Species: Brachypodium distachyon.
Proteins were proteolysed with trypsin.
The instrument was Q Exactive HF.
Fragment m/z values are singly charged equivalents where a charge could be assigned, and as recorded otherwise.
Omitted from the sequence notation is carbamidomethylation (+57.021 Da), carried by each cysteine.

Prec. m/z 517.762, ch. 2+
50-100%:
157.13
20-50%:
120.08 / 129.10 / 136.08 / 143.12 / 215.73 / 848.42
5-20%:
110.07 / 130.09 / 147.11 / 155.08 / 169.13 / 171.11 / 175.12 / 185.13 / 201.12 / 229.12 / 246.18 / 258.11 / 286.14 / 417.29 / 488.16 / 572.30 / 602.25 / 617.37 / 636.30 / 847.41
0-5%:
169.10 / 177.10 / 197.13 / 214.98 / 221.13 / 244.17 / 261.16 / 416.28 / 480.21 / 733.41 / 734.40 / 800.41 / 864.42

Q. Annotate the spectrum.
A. 147.11 y1 +K | 480.21 y4 +EGM(ox) | 636.30 y6 +GV | 864.42 y8 +DL | 171.11 b2 +GL | 286.14 b3 +D | 129.10 y1-18 | 130.09 y1-17 | 572.30 y6-64 | 800.41 y8-64 | 143.12 a2

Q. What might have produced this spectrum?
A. GLDLGVEGM(ox)K, very high

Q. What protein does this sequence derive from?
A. peptidylprolyl isomerase (BRADI_1g54970v3, A0A0Q3NSR7), residues 157 to 166.

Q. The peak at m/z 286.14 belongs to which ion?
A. Peak m/z 286.14 -> b3: the first 3 residues (GLD), charge 1+.